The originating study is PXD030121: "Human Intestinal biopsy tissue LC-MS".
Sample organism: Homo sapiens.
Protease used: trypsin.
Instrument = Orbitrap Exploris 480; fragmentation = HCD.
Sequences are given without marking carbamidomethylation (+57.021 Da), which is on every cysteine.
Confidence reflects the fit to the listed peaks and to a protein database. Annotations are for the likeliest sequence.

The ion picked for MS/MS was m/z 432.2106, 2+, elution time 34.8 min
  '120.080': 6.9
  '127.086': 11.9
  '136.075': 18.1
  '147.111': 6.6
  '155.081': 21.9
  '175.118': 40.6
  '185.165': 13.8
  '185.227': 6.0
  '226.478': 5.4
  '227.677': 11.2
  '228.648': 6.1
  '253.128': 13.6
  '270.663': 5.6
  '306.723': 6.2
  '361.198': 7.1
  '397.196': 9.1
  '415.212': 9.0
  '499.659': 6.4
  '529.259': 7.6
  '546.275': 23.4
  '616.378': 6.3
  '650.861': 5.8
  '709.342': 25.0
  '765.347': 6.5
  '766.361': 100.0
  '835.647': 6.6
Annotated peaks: 175.118 y1; 361.198 y2; 546.275 y4; 709.342 y5; 766.361 y6; 155.081 b2; 415.212 y3-NH3; 127.086 a2; 136.075 Imm-Y
Call: PGYNAWR
Assignment confidence: almost certain
Bond coverage: 5 of 6
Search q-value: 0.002
Specificity: one end was not made by the enzyme
Residues the ladder does not order: N4-A5